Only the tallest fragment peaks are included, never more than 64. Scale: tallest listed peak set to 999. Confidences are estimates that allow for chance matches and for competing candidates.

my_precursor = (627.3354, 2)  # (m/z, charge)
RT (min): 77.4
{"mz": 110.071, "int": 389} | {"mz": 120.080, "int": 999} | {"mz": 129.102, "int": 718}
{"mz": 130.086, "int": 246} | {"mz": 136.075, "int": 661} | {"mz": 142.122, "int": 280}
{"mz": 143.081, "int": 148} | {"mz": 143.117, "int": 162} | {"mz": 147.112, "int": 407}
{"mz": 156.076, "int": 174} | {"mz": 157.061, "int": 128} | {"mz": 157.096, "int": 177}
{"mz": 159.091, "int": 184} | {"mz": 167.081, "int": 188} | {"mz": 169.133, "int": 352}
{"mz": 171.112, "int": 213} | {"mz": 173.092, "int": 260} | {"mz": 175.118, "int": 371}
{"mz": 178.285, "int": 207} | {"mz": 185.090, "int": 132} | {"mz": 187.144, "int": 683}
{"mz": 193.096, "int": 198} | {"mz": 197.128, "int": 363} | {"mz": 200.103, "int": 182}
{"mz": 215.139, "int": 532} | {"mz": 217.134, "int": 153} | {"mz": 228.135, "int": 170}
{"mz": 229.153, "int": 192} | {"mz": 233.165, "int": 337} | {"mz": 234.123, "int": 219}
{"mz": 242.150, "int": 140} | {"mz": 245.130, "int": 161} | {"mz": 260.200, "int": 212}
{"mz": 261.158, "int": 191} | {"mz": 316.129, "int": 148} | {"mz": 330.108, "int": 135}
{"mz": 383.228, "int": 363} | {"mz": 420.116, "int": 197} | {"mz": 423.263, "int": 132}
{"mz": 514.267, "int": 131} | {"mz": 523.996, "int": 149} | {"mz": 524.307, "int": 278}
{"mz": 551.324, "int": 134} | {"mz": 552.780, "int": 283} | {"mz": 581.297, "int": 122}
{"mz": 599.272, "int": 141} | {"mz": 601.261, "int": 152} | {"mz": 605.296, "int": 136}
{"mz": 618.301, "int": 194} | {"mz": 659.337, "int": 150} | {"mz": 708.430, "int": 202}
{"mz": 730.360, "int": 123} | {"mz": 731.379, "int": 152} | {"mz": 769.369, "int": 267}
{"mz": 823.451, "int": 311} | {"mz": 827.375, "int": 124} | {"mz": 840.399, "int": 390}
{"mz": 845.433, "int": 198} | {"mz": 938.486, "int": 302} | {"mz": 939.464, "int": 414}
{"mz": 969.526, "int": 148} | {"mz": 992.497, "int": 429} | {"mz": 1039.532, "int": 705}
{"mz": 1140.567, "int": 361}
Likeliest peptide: LTTDDALTYLK (confidence 0.99)
Elemental formula: C56H92N12O20
Calculated mass: 1252.6551 Da
Error: +0.9 ppm
Matched intensity: 37%
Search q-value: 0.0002
Precursor neutral mass: 1252.656 Da
Order not shown by the fragments: A6-L7
Peak assignments:
y1-H2O: 129.102
y1-NH3: 130.086
imm(Y): 136.075
y1: 147.112
a2: 187.144
b2-H2O: 197.128
b2: 215.139
y2: 260.200
y3: 423.263
y4: 524.307
b6-H2O: 599.272
y6: 708.430
b7: 730.360
y7: 823.451
y8: 938.486
y9: 1039.532
y10: 1140.567

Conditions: Sample from Arabidopsis thaliana. Experimental condition: genotype: PRR9:PRR9-GFP transgenic; material: seedlings; treatment: blue light 40 µmol m-2 s-1; time: 5 h blue light from ZT0 (ZT5); medium: MS medium with 3% sucrose; extract: GFP-Trap immunoprecipitation of PRR9-GFP, on-bead trypsin digest. Digestion enzyme: trypsin. Note that the data were acquired on Orbitrap Fusion Lumos with HCD fragmentation.